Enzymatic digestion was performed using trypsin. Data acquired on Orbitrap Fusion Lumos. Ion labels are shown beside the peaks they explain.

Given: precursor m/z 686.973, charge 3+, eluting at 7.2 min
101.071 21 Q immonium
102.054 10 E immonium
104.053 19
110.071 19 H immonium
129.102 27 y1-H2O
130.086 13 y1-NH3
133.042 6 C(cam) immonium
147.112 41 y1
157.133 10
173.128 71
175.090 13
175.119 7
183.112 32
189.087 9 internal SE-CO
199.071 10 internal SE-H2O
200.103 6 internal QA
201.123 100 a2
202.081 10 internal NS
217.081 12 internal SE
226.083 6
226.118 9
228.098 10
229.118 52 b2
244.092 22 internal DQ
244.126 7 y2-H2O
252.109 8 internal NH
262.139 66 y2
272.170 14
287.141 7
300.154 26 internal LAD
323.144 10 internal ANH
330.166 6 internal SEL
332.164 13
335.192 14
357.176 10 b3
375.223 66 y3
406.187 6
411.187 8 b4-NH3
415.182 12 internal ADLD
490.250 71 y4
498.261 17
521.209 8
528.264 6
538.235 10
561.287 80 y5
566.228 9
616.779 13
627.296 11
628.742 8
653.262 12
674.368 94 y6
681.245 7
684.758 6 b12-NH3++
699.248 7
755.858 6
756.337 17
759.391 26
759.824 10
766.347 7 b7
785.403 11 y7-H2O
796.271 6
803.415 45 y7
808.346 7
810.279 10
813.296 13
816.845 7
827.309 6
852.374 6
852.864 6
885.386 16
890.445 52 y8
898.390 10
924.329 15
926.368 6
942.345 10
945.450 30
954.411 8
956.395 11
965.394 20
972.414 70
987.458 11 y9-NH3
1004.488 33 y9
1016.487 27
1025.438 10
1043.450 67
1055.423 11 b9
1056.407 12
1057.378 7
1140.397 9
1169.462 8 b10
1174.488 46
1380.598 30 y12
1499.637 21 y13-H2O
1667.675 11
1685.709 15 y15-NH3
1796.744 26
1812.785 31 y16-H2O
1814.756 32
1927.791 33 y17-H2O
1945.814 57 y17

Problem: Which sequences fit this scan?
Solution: LDQANHSC(+57.02)ENSELADLDK [99%]